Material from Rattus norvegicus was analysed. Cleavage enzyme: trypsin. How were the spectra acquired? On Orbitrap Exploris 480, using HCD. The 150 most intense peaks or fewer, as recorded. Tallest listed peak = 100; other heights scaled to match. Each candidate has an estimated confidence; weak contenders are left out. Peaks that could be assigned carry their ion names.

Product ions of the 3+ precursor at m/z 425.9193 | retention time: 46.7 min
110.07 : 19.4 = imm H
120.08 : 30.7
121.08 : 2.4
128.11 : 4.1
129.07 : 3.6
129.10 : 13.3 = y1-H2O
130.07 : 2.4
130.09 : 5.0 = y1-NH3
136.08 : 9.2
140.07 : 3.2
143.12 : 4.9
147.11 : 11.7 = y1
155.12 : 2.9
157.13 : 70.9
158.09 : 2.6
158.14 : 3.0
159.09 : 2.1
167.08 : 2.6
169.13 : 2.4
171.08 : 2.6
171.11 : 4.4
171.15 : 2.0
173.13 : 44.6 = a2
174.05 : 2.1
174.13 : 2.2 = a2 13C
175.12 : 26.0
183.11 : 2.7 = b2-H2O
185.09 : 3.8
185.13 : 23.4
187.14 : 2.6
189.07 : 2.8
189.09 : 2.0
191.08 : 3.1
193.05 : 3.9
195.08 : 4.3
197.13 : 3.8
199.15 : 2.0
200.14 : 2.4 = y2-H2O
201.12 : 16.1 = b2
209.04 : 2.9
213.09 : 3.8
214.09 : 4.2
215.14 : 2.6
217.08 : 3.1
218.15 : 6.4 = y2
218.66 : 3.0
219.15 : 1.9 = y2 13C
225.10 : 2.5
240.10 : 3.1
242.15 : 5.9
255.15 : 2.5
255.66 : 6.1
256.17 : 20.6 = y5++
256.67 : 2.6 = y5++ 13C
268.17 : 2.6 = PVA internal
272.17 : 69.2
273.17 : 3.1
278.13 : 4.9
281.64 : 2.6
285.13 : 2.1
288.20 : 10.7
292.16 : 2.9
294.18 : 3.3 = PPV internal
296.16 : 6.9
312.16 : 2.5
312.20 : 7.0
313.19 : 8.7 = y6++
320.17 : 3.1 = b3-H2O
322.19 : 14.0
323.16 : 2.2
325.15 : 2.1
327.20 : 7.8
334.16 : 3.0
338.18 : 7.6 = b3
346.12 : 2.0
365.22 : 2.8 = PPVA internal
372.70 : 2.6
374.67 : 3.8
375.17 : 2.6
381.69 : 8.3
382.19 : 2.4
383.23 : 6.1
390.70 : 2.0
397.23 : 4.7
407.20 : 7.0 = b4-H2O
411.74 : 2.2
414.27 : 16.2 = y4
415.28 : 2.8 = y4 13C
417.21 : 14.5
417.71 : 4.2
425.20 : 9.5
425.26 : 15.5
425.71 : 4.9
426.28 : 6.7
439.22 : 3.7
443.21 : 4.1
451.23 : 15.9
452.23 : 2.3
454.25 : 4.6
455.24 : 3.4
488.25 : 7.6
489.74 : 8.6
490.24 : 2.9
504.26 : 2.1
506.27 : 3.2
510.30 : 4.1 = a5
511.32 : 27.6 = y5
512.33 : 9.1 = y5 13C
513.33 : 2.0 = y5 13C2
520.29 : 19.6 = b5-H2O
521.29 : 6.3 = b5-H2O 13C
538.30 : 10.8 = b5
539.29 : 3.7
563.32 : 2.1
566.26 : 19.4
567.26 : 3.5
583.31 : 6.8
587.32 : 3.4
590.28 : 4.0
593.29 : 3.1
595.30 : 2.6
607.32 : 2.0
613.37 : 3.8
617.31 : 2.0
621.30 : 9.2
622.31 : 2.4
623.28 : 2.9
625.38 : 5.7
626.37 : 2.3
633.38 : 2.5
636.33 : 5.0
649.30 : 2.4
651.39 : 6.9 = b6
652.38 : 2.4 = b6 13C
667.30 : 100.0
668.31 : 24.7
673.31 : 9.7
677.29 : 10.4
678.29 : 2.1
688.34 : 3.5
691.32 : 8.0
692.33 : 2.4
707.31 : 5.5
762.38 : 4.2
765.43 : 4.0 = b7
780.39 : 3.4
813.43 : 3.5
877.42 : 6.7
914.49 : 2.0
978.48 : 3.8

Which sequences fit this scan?
#1 SLHSIINPPVAK, 99%

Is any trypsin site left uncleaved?
None were missed.

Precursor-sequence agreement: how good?
Expected m/z 425.9188; deviation +1.1 ppm.

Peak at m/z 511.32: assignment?
m/z 511.32 is y5: the last 5 residues (PPVAK), charge 1+.

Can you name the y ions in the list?
y1, y2, y4, y5 and y6.